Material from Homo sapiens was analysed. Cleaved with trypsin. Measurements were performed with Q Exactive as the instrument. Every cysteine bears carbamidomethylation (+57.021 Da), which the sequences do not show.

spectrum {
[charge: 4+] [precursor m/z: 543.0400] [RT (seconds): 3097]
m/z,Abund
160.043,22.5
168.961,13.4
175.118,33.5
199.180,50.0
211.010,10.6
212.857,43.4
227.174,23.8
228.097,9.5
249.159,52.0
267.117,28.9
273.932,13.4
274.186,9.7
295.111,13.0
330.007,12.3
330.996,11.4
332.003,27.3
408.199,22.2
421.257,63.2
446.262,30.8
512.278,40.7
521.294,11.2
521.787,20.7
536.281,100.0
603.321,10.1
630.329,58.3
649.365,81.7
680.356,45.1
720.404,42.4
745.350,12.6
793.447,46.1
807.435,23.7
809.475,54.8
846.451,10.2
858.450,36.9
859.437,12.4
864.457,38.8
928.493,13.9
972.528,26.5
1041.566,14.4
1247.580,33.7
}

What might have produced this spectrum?
KMKPLDGSALYTGSALDFVR
Conf.: 0.99
Could also be: none

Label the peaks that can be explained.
{"y1": 175.118, "y2": 274.186, "y3": 421.257, "b10-H2O++": 512.278, "b10++": 521.294, "y4": 536.281, "y5": 649.365, "y6": 720.404, "y7": 807.435, "y8-H2O": 846.451, "y8": 864.457, "b9": 928.493, "b10": 1041.566}